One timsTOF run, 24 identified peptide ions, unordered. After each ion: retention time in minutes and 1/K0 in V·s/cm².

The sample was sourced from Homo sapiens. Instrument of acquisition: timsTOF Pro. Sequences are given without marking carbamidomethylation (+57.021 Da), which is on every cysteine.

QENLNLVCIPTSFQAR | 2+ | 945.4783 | 75.8 min | 1.142
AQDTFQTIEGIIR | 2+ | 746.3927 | 75.7 min | 1.002
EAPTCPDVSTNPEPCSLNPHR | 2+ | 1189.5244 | 41.9 min | 1.225
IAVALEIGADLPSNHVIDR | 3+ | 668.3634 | 72.7 min | 0.879
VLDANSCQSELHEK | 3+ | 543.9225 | 27.4 min | 0.832
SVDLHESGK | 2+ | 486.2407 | 11.0 min | 0.826
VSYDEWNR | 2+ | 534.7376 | 36.9 min | 0.857
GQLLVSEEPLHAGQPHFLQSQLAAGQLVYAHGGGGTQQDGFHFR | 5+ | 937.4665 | 74.2 min | 1.092
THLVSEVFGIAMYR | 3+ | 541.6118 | 72.4 min | 0.860
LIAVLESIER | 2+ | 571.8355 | 69.1 min | 0.887
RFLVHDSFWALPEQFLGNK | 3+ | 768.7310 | 86.6 min | 0.935
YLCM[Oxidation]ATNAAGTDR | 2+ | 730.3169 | 27.5 min | 0.970
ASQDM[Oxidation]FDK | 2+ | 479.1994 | 16.0 min | 0.802
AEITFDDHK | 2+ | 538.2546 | 26.6 min | 0.867
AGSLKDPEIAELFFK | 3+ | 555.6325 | 58.3 min | 0.860
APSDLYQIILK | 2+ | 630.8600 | 75.5 min | 0.948
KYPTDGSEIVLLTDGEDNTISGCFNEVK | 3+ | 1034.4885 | 78.7 min | 1.050
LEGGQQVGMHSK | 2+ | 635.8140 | 17.6 min | 0.960
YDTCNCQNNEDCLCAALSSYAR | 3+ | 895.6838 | 65.4 min | 1.052
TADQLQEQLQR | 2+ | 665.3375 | 36.0 min | 0.937
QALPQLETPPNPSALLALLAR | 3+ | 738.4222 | 106.6 min | 0.941
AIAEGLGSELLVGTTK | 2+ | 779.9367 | 69.1 min | 1.119
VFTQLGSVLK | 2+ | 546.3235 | 59.4 min | 0.885
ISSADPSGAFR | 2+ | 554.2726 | 35.1 min | 0.857